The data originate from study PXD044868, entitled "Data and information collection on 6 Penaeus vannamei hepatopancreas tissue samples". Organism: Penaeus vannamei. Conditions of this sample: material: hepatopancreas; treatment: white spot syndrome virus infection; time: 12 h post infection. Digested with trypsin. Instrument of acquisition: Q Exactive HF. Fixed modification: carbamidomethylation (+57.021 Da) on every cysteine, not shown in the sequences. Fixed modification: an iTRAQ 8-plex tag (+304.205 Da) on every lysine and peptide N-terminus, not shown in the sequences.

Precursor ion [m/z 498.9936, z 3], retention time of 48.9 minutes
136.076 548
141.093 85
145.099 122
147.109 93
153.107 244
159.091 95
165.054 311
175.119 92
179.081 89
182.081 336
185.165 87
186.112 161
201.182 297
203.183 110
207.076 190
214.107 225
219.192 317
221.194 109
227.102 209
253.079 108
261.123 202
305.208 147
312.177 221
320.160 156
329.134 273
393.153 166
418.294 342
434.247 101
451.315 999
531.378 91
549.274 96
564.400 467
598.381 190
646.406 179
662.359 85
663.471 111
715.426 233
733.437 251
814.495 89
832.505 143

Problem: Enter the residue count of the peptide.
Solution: Number of residues: 8.

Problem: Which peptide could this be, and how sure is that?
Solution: LLDSVVIK
Estimated probability: 0.99
Other candidates: none in contention

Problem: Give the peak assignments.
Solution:
ion	m/z
y1	451.315
y2	564.400
b1	418.294
b4	733.437
b4-H2O	715.426
b3	646.406
b5	832.505
y3	663.471
b2	531.378
b5-H2O	814.495

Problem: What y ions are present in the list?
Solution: y1, y2 and y3.

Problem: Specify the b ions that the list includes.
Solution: b1, b2, b3, b4 and b5.